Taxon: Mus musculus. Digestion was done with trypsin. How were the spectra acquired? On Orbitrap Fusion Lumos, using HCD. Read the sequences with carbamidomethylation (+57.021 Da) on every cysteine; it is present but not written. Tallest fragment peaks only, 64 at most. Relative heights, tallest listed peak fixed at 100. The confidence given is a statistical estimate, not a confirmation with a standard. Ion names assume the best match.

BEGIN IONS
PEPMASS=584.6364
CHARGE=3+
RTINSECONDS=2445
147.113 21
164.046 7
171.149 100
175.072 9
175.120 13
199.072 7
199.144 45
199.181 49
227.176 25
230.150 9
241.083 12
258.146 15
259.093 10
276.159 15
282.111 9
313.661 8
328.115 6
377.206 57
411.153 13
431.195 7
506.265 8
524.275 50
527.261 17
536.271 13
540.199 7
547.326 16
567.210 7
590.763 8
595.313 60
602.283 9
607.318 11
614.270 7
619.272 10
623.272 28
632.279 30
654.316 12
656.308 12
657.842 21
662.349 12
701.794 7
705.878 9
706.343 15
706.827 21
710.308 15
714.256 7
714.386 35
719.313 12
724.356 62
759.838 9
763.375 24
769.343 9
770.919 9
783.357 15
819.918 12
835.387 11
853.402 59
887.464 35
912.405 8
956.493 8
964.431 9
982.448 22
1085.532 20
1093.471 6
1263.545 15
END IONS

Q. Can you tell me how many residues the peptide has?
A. 15 residues.

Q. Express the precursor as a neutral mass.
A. Multiplying (m/z − 1.00728) by 3 gives a neutral mass of 1750.887 Da.

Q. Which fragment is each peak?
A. 175.120 y1 | 547.326 y5 | 662.349 y6 | 887.464 y8 | 656.308 y11 2+ | 706.827 y12 2+ | 763.375 y13 2+ | 819.918 y14 2+ | 227.176 b2 | 956.493 y9-H3PO4 | 1085.532 y10-H3PO4 | 607.318 y11-H3PO4 2+ | 657.842 y12-H3PO4 2+ | 714.386 y13-H3PO4 2+ | 770.919 y14-H3PO4 2+ | 199.181 a2

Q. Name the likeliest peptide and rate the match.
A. ILITKES[Phospho]PQDSAITR 99%

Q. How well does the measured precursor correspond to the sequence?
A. With a calculated m/z of 584.6362, the error comes to +0.4 ppm.

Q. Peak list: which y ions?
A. y1, y5, y6, y8, y11, y12, y13 and y14.